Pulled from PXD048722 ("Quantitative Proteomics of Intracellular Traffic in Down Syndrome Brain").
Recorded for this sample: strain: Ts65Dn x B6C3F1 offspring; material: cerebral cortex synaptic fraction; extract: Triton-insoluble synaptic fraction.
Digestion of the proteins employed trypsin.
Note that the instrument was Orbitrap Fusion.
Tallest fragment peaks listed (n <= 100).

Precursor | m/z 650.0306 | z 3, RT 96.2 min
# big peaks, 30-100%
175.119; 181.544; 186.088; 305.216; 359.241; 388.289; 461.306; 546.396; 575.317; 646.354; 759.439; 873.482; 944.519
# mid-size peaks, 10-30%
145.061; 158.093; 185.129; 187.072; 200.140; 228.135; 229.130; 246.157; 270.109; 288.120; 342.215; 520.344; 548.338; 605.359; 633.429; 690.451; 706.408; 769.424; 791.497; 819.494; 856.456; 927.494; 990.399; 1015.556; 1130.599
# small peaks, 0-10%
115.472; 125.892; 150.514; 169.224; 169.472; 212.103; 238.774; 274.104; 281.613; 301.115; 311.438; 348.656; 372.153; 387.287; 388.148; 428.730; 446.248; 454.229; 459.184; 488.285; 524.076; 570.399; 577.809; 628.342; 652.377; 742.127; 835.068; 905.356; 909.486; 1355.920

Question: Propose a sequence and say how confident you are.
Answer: IK[+304.2071]SGENAANIASELAR [0.99]

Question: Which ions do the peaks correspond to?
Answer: 145.06 is int SG; 158.09 is y1-NH3; 175.12 is y1; 185.13 is int IA; 186.09 is int NA; 187.07 is int GE; 200.14 is int NI-CO; 228.14 is int NI; 229.13 is y2-NH3; 246.16 is y2; 270.11 is int ASE-H2O; 274.10 is int SGE; 288.12 is int ASE; 301.12 is int GEN; 305.22 is whole tag; 342.22 is y3-NH3; 359.24 is y3; 372.15 is int GENA; 388.15 is int SGEN; 428.73 is y8-NH3(2+); 488.29 is y4; 520.34 is int K[+304.2071]S; 546.40 is b2; 575.32 is y5; 628.34 is y6-H2O; 633.43 is b3; 646.35 is y6; 690.45 is b4; 706.41 is int K[+304.2071]SGE; 759.44 is y7; 791.50 is a5; 819.49 is b5; 856.46 is y8-NH3; 873.48 is y8; 909.49 is y15-NH3(2+); 927.49 is y9-NH3; 944.52 is y9; 1015.56 is y10